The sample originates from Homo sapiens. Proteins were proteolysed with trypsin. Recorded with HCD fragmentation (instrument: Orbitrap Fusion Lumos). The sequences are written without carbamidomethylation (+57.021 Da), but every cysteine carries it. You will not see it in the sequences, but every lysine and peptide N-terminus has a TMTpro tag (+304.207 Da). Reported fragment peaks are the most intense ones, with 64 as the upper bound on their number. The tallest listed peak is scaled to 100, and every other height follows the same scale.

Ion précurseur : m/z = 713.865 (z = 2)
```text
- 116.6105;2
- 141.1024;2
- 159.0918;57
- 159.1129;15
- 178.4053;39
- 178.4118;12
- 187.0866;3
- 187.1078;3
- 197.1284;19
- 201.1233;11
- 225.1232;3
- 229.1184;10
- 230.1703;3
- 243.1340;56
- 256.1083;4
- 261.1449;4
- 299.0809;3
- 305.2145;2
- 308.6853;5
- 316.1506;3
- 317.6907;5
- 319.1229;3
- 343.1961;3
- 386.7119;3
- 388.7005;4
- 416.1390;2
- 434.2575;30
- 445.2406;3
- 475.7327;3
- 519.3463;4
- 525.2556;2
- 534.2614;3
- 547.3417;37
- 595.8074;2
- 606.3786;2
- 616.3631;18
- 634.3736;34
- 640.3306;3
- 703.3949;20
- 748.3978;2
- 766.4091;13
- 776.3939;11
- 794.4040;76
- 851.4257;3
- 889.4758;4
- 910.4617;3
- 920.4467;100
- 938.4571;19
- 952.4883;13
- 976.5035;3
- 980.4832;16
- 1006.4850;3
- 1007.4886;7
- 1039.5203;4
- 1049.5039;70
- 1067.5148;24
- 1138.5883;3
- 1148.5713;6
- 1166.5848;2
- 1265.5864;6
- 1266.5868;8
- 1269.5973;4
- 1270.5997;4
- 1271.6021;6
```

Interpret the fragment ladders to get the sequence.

The precursor ion (m/z 713.865, charge 2+) has a neutral mass of 1425.715 Da.

From the N-terminus, the b series, with one proton (1.007) as its origin:
b1 434.2575: +433.2502 = E with the terminal +304.21
b2 547.3417: +113.0842 = L/I
b3 634.3736: +87.0319 = S
b4 794.4040: +160.0304 = C(+57.02)
b5 980.4832: +186.0792 = W
b6 1067.5148: +87.0316 = S
b7 1166.5848: +99.0700 = V
What is left from the last b ion to MH+ less water: 242.13 = a mass that would fit E + L/I

Sequence with mass gaps: ELSCWSV[242.13 Da]. L is written for L/I.

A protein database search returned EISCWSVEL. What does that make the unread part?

242.13 = EL (calculated 242.127)
Whole peptide: calculated 1425.713 Da, measured 1425.715.

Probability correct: 99%
Fragment matches:
159.0918 W immonium
159.1129 int(SV-CO)
187.1078 int(SV)
201.1233 int(IS)
229.1184 int(VE)
243.1340 y2-H2O
261.1449 y2
305.2145 cleaved tag
316.1506 int(SVE)
434.2575 b1
519.3463 a2
547.3417 b2
606.3786 a3
616.3631 b3-H2O
634.3736 b3
766.4091 a4
776.3939 b4-H2O
794.4040 b4
952.4883 a5
980.4832 b5
1039.5203 a6
1049.5039 b6-H2O
1067.5148 b6
1138.5883 a7
1148.5713 b7-H2O
1166.5848 b7